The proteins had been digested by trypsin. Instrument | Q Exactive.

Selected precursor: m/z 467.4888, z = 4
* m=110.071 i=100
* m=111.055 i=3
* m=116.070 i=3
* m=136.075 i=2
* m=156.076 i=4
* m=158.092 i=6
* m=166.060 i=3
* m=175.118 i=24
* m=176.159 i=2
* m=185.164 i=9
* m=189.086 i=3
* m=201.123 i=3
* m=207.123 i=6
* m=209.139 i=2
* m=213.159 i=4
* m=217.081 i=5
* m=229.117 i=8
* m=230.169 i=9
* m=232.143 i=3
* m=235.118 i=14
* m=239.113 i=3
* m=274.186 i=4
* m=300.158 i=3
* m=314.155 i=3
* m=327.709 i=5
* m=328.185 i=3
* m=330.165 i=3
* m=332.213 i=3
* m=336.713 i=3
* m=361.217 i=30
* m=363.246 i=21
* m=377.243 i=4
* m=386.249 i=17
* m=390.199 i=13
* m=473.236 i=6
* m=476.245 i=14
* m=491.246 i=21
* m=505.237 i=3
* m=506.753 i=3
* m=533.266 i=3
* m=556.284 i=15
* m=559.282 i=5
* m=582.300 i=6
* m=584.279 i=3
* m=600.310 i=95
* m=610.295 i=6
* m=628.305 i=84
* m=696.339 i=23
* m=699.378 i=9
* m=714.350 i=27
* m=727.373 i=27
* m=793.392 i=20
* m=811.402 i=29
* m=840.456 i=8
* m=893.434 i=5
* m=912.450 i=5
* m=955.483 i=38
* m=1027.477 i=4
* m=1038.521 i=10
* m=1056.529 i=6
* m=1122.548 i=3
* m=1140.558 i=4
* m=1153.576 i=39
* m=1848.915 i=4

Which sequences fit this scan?
(tmt)-C(cam)THVLDTPHTDSVR (99%)

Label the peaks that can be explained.
| m/z | ion |
|---|---|
| 110.071 | imm. H |
| 158.092 | y1-NH3 |
| 175.118 | y1 |
| 185.164 | internal VL-CO |
| 189.086 | internal DT-CO |
| 201.123 | internal LD-CO |
| 207.123 | internal PH-CO |
| 213.159 | internal VL |
| 217.081 | internal DT |
| 229.117 | internal LD |
| 230.169 | whole tag |
| 235.118 | internal PH |
| 239.113 | internal TH |
| 274.186 | y2 |
| 328.185 | internal VLD |
| 330.165 | internal LDT |
| 361.217 | y3 |
| 390.199 | b1 |
| 473.236 | b2-H2O |
| 476.245 | y4 |
| 491.246 | b2 |
| 505.237 | y9-H2O^2 |
| 559.282 | y5-H2O |
| 600.310 | a3 |
| 610.295 | b3-H2O |
| 628.305 | b3 |
| 699.378 | a4 |
| 714.350 | y6 |
| 727.373 | b4 |
| 793.392 | y7-H2O |
| 811.402 | y7 |
| 840.456 | b5 |
| 912.450 | y8 |
| 955.483 | b6 |
| 1027.477 | y9 |
| 1038.521 | b7-H2O |
| 1056.529 | b7 |
| 1122.548 | y10-H2O |
| 1140.558 | y10 |
| 1153.576 | b8 |